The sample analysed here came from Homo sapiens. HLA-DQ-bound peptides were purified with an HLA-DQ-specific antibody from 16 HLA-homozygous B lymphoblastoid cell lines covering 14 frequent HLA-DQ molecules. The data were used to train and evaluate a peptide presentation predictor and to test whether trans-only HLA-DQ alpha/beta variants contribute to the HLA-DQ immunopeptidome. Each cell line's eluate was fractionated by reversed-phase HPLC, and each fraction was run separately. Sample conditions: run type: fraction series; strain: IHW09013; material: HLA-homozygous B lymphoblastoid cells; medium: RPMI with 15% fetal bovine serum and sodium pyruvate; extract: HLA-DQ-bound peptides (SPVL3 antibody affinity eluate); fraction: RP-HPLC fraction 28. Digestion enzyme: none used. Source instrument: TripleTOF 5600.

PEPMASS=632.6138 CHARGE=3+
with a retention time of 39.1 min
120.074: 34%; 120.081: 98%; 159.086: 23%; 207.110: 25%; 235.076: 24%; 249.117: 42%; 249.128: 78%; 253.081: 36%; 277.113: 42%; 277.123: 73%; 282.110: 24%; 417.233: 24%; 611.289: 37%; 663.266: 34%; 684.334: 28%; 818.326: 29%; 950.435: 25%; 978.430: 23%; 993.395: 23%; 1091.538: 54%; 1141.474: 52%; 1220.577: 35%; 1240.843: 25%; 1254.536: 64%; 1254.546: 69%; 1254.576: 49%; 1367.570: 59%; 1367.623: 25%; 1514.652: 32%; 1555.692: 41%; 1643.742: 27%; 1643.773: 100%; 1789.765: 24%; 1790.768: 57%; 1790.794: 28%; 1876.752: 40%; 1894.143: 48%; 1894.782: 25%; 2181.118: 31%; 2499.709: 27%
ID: FESWMHHWLLFEM(ox)S, high, 99%
Elemental formula: C90H118N20O22S2; Share of listed intensity explained: 41%; Backbone bonds with an ion: 8 of 13; Organism: Homo sapiens
Assignments:
120.074: 34% "none"; 120.081: 98% "imm(F)"; 159.086: 23% "none"; 207.110: 25% "none"; 235.076: 24% "y2-H2O+"; 249.117: 42% "none"; 249.128: 78% "a2+"; 253.081: 36% "y2+"; 277.113: 42% "none"; 277.123: 73% "b2+"; 282.110: 24% "none"; 417.233: 24% "none"; 611.289: 37% "none"; 663.266: 34% "b5-H2O+"; 684.334: 28% "b10++"; 818.326: 29% "b6+"; 950.435: 25% "none"; 978.430: 23% "none"; 993.395: 23% "none"; 1091.538: 54% "none"; 1141.474: 52% "b8+"; 1220.577: 35% "none"; 1240.843: 25% "none"; 1254.536: 64% "none"; 1254.546: 69% "b9+"; 1254.576: 49% "none"; 1367.570: 59% "none"; 1367.623: 25% "b10+"; 1514.652: 32% "b11+"; 1555.692: 41% "y12-CH4SO+"; 1643.742: 27% "b12+"; 1643.773: 100% "none"; 1789.765: 24% "none"; 1790.768: 57% "none"; 1790.794: 28% "b13+"; 1876.752: 40% "none"; 1894.143: 48% "none"; 1894.782: 25% "none"; 2181.118: 31% "none"; 2499.709: 27% "none"